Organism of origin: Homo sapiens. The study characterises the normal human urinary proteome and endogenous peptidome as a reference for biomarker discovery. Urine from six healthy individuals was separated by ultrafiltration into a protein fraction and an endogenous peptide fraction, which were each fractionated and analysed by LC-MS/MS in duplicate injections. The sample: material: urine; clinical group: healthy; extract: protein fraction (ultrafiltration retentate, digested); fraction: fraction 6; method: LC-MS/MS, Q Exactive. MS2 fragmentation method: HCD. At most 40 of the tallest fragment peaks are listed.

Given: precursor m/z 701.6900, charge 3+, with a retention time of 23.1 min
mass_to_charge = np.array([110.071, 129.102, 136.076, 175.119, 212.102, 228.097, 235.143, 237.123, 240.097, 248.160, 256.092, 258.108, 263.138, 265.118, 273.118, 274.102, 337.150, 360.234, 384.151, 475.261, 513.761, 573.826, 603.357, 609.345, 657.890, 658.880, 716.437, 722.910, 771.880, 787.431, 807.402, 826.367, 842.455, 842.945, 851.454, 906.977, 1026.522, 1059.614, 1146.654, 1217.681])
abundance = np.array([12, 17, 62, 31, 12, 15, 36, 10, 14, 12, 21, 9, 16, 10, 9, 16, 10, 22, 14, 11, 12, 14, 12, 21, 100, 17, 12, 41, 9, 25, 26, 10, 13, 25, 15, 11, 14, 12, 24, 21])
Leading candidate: DGTQQEGAVASTELLKDGKR
Probability correct: 0.90
Alternatives: none
PTMs: none
Formula: C86H147N27O34
Monoisotopic mass: 2102.0604 Da
Protein: Kin of IRRE-like protein 1 (KIRREL1, Q96J84)
Precursor neutral mass: 2102.048 Da
Explained peaks: y(1) 175.119, y(3) 360.234, y(4) 475.261, y(5) 603.357, y(6) 716.437, y(9) 1059.614, y(10) 1146.654, y(10)(2+) 573.826, y(11) 1217.681, y(11)(2+) 609.345, y(12)(2+) 658.880, y(14)(2+) 722.910, y(15)(2+) 787.431, y(16)(2+) 851.454, b(3) 274.102, y(16)-H2O(2+) 842.455, y(16)-NH3(2+) 842.945, y(17)-NH3(2+) 906.977, b(3)-H2O 256.092, b(4)-H2O 384.151, QE-H2O internal 240.097, QE internal 258.108